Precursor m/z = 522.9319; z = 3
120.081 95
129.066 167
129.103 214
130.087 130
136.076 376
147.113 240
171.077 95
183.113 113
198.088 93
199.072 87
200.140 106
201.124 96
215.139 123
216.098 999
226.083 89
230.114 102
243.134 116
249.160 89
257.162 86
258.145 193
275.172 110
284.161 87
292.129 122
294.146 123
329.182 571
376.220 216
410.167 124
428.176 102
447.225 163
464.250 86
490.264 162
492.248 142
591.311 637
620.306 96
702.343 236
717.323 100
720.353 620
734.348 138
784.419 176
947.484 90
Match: TNLYQNLETNTQK (confidence 0.99)
Modifications: none | Elemental formula: C66H107N19O25 | Calculated mass: 1565.7686 Da | Precursor mass error: +3.4 ppm | Matched intensity: 79% | Bonds covered: 11 of 12 | Observed mass: 1565.774 Da
Fragment assignments: 129.103 -> y1-H2O, 130.087 -> y1-NH3, 136.076 -> imm(Y), 147.113 -> y1, 198.088 -> b2-H2O, 199.072 -> b2-NH3, 215.139 -> internal-LE-CO, 216.098 -> b2, 230.114 -> internal-TQ, 243.134 -> internal-LE, 257.162 -> y2-H2O, 258.145 -> y2-NH3, 275.172 -> y2, 292.129 -> internal-YQ, 329.182 -> b3, 376.220 -> y3, 464.250 -> a4, 490.264 -> y4, 492.248 -> b4, 591.311 -> y5, 620.306 -> b5, 702.343 -> y6-H2O, 717.323 -> b6-NH3, 720.353 -> y6, 734.348 -> b6, 947.484 -> y8

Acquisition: The protease used was trypsin. Fragmentation was done with HCD.